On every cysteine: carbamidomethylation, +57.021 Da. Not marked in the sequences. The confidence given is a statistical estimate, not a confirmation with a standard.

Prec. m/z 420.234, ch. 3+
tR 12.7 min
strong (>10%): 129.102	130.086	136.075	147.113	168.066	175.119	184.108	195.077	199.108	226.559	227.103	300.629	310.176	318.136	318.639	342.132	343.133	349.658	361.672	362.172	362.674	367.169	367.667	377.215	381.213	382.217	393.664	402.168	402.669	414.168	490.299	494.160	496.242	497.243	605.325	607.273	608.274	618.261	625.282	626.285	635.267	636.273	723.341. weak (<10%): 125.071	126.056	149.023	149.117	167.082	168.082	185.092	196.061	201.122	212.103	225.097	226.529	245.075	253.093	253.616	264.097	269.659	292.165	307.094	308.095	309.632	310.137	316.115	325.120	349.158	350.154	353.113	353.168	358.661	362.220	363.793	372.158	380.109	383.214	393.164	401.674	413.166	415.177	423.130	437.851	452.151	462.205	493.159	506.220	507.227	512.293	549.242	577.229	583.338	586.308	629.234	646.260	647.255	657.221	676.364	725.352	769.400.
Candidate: VRQQAADLTTR
Confidence in the match: 90%
Formula: C51H91N19O18; Monoisotopic mass: 1257.6789 Da; Cleavages seen: 6 of 10; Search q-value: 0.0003; Measured neutral mass: 1257.680 Da; Stretches of unproven order: V1-Q4
Identified fragments: 175.119 = y1, 605.325 = y5, 184.108 = b3-17^2, 377.215 = y3, 490.299 = y4, 512.293 = b4, 676.364 = y6, 583.338 = b5, 769.400 = b7, 292.165 = b5^2

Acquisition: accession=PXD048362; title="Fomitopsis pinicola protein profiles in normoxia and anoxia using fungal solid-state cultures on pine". The origin of the sample is Fomitopsis pinicola. Protein cleavage by trypsin. The instrument in this experiment was Orbitrap Exploris 480.